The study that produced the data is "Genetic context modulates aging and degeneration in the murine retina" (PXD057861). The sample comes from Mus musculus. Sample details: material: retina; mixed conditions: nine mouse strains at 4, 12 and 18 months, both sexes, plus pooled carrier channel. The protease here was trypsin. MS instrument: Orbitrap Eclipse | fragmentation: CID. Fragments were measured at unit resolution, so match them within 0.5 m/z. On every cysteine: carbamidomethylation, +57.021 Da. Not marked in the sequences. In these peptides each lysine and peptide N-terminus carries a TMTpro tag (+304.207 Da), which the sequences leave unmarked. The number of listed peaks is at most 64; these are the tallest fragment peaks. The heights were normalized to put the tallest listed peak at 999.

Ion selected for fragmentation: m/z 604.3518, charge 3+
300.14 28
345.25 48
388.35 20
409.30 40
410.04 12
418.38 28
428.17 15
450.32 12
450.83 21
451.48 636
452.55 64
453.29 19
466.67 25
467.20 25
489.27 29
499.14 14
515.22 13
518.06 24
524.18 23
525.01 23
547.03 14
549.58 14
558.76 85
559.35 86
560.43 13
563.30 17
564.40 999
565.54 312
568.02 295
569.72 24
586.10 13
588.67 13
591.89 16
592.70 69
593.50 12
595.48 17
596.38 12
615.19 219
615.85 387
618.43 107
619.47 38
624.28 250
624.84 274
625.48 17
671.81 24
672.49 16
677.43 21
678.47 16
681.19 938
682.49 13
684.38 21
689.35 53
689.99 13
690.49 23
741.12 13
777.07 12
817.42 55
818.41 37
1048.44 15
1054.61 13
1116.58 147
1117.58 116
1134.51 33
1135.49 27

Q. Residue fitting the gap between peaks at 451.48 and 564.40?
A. The two peaks differ by 112.92; this matches leucine or isoleucine (L/I), residue mass 113.08.

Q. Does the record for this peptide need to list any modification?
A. The answer is no.

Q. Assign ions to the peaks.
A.
* 451.48 = y(1)
* 564.40 = y(2)
* 677.43 = y(3)
* 418.38 = b(1)
* 489.27 = b(2)
* 618.43 = b(3)
* 689.35 = b(4)
* 817.42 = b(5)
* 409.30 = b(5)²⁺
* 466.67 = b(6)²⁺
* 524.18 = b(7)²⁺
* 1134.51 = b(8)
* 568.02 = b(8)²⁺
* 624.28 = b(9)²⁺
* 681.19 = b(10)²⁺
* 1116.58 = b(8)-H2O
* 558.76 = b(8)-H2O²⁺
* 615.19 = b(9)-H2O²⁺
* 671.81 = b(10)-H2O²⁺
* 452.55 = y(1) isotope
* 565.54 = y(2) isotope
* 619.47 = b(3) isotope
* 818.41 = b(5) isotope
* 1117.58 = b(8)-H2O isotope
* 1135.49 = b(8) isotope

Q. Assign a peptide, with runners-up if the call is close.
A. LAEAQDDSILK
Confidence: 99%

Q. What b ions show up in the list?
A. b1, b2, b3, b4, b5, b6, b7, b8, b9 and b10.

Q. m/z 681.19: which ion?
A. The identity of the m/z 681.19 peak is b(10)²⁺: the first 10 residues (LAEAQDDSIL), charge 2+.